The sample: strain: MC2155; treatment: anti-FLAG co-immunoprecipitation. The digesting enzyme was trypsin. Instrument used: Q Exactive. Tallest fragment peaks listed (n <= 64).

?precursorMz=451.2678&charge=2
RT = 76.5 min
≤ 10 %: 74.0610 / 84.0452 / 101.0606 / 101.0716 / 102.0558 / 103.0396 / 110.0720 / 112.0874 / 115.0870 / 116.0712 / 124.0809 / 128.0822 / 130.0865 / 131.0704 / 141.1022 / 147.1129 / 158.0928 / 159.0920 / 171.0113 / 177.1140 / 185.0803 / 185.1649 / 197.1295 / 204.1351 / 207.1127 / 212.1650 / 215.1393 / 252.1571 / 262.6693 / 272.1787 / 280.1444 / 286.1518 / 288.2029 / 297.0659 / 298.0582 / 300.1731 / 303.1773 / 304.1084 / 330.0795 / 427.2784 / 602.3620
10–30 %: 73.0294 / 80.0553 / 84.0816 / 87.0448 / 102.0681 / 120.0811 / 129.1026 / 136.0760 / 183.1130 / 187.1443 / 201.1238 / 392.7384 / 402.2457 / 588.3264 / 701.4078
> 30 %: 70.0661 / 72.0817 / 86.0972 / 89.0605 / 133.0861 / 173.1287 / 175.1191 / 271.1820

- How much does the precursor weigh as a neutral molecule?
  900.521 Da, which is the difference m/z − 1.00728 multiplied by 2.

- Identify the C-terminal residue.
  R = arginine.

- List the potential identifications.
  TVIWVAGR
Confidence: 0.99
Not ruled out: -

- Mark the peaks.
  y1 at 175.12, y3 at 303.18, y4 at 402.25, y5 at 588.33, y6 at 701.41, b2 at 201.12, y1-NH3 at 158.09, y3-NH3 at 286.15, b2-H2O at 183.11, a1 at 74.06, a2 at 173.13, immonium V at 72.08, immonium L/I at 86.10, immonium R-NH3 at 112.09, immonium W at 159.09

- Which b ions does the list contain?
  b2.

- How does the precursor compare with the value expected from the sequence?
  With a calculated m/z of 451.2663, the error comes to +3.2 ppm.

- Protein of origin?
  TobH protein (MSMEG_1835, A0QTG7), residues 58 to 65; the same sequence is also encoded elsewhere (other genes: 1).